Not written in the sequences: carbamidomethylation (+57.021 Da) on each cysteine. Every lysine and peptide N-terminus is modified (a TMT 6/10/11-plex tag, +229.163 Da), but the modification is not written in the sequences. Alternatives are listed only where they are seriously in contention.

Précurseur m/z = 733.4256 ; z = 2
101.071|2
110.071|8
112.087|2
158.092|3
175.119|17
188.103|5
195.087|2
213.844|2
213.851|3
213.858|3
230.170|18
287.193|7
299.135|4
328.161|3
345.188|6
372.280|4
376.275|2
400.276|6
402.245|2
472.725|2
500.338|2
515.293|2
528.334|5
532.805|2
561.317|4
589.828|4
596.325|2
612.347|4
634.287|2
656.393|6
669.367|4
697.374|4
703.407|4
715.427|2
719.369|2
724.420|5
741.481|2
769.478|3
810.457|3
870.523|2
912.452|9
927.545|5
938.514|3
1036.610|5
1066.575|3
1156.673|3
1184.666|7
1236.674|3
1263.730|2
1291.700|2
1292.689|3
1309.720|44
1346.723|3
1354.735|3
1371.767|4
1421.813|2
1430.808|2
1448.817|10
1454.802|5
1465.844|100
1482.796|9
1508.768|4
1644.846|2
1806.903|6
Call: GLQQITGHGGLR
Match confidence: confident, 99%
Other possibilities: none close
Precursor error: +0.2 ppm | Explained intensity: 56% | Measured neutral mass: 1464.837 Da
Assigned peaks:
101.071|2 (immonium Q)
110.071|8 (immonium H)
112.087|2 (immonium R-17)
158.092|3 (y1-17)
175.119|17 (y1)
188.103|5 (?)
195.087|2 (?)
213.844|2 (?)
213.851|3 (?)
213.858|3 (?)
230.170|18 (whole tag)
287.193|7 (b1)
299.135|4 (?)
328.161|3 (?)
345.188|6 (?)
372.280|4 (a2)
376.275|2 (?)
400.276|6 (b2)
402.245|2 (y4)
472.725|2 (?)
500.338|2 (a3)
515.293|2 (?)
528.334|5 (b3)
532.805|2 (b8^2)
561.317|4 (b9^2)
589.828|4 (b10^2)
596.325|2 (y6)
612.347|4 (?)
634.287|2 (?)
656.393|6 (b4)
669.367|4 (?)
697.374|4 (y7)
703.407|4 (?)
715.427|2 (?)
719.369|2 (?)
724.420|5 (precursor-18^2)
741.481|2 (a5)
769.478|3 (b5)
810.457|3 (y8)
870.523|2 (b6)
912.452|9 (?)
927.545|5 (b7)
938.514|3 (y9)
1036.610|5 (?)
1066.575|3 (y10)
1156.673|3 (?)
1184.666|7 (?)
1236.674|3 (?)
1263.730|2 (?)
1291.700|2 (?)
1292.689|3 (?)
1309.720|44 (?)
1346.723|3 (?)
1354.735|3 (?)
1371.767|4 (?)
1421.813|2 (?)
1430.808|2 (?)
1448.817|10 (?)
1454.802|5 (?)
1465.844|100 (precursor)
1482.796|9 (?)
1508.768|4 (?)
1644.846|2 (?)
1806.903|6 (?)

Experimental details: Source organism: Homo sapiens. Digestion: trypsin. MS used: Q Exactive HF-X. The peak lists were processed by MaxQuant, which moves fragments of known charge to their 1+ m/z.